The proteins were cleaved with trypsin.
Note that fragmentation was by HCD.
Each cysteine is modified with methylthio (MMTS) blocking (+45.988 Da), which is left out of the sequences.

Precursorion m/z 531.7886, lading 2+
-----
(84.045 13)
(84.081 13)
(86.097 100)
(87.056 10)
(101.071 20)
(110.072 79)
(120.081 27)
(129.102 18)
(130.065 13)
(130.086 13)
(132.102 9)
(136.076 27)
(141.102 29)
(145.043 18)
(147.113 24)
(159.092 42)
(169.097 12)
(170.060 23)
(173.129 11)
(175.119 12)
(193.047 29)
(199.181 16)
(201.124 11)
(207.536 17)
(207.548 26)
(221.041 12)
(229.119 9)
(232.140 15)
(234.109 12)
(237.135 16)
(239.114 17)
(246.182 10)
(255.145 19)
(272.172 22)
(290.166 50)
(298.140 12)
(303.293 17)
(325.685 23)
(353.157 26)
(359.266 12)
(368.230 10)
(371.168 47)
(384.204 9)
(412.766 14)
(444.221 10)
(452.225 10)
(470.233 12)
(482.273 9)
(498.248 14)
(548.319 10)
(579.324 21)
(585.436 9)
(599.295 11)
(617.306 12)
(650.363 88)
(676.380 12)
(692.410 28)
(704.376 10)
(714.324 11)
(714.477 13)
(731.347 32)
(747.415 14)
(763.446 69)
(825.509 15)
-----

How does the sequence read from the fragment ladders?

Since the precursor at m/z 531.7886 has charge 2+, its neutral mass is 1061.563 Da.

In the y series, reading runs from the C-terminus and begins at water plus a proton (19.018):
y1 147.113: +128.095 = K
y2 246.182: +99.069 = V
y3 359.266: +113.084 = L/I
y5 585.436: +226.170 = a gap consistent with L/I + L/I
y6 714.477: +129.041 = E
Last y -> MH+ (whole peptide): 348.09 = a gap, left open

These steps get as far as [348.09 Da]E[226.170 Da]LVK, leaving the gaps open. Read L as L or I.

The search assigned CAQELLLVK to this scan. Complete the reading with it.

Gap 348.09 -> C[+45.9877]AQ (348.093)
Gap 226.170 -> LL (226.168)
The peptide's calculated mass is 1061.561 Da.

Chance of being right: 0.99
Identified fragments:
* 84.05 = E-H2O immonium
* 84.08 = K-NH3 immonium
* 86.10 = L/I immonium
* 101.07 = Q immonium
* 129.10 = y1-H2O
* 130.09 = y1-NH3
* 147.11 = y1
* 193.05 = a2
* 221.04 = b2
* 246.18 = y2
* 359.27 = y3
* 412.77 = y7-H2O^2+
* 585.44 = y5
* 714.48 = y6
* 825.51 = y7-NH3